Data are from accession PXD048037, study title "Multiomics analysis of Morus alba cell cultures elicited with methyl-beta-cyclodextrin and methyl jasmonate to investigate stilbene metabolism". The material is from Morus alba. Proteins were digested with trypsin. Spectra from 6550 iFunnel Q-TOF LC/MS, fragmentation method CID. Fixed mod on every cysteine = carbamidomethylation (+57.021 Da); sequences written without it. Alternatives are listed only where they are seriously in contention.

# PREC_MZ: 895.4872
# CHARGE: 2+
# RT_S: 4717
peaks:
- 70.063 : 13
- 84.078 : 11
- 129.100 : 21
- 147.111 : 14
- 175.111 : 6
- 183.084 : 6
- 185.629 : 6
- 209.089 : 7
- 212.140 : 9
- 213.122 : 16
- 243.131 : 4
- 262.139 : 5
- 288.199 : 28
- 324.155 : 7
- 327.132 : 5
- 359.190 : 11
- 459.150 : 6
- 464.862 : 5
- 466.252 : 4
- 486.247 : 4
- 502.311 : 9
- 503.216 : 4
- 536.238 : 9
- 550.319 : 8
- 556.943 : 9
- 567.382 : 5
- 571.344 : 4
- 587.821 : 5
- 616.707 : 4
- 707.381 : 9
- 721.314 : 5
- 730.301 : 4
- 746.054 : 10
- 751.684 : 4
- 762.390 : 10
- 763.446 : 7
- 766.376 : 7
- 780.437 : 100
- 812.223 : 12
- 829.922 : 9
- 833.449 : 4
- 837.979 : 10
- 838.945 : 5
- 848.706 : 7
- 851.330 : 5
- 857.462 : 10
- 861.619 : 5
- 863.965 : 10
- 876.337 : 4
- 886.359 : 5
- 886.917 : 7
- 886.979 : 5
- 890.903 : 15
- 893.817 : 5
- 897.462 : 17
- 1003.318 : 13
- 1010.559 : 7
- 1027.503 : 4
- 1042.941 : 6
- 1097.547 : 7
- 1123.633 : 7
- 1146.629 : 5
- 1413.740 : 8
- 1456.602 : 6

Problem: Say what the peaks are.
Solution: 147.111 = y1, 262.139 = y2, 359.190 = y3, 571.344 = y5, 897.462 = y8, 1010.559 = y9, 1123.633 = y10, 780.437 = y14^2+, 129.100 = y1-H2O, 536.238 = b5-H2O, 762.390 = b7-H2O, 1413.740 = b13-H2O, 886.979 = precursor-NH3^2+, 324.155 = PPE internal, 550.319 = PPELI internal, 70.063 = imm P

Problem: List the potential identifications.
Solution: {"ETPPELILPDNVLPDK": "99%"}

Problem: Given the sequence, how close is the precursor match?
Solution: The calculated m/z is 895.4827, so the error is +5.0 ppm.

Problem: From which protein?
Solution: Gamma carbonic anhydrase 1 (L484_026755, W9SCY1, Morus notabilis), residues 251 to 266.

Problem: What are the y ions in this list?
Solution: y1, y2, y3, y5, y8, y9, y10 and y14.